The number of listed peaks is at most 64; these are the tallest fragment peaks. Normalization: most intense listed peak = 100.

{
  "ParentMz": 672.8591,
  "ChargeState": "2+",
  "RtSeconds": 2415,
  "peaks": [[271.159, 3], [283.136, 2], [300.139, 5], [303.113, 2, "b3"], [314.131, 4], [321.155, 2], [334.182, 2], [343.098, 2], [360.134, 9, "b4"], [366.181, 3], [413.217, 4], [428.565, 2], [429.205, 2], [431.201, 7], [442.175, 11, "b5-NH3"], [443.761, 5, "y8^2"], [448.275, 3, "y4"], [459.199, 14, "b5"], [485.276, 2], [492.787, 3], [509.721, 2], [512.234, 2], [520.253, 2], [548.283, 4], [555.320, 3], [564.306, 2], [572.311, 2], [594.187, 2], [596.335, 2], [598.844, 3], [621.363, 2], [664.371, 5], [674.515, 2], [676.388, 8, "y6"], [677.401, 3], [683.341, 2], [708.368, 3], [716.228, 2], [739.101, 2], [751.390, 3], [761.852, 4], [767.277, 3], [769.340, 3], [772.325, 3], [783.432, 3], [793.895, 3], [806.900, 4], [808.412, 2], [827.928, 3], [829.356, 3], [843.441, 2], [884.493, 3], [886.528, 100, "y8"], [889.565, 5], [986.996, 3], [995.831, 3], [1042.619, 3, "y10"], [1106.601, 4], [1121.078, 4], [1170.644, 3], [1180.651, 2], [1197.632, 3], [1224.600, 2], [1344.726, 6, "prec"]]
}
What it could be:
1. MGNGVPILDTVTK [0.90]
Modifications: none; Formula: C58H101N15O19S; Mass error: -6.1 ppm; Share of listed intensity explained: 51%; Bond coverage: 5 of 12

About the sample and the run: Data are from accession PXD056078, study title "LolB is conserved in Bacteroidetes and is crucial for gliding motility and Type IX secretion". This sample is of Flavobacterium johnsoniae origin. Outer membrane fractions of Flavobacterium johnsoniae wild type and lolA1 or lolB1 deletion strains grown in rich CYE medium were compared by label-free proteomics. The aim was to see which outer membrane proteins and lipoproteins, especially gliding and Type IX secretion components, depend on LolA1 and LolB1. Proteins were proteolysed with trypsin. Instrument: timsTOF Pro.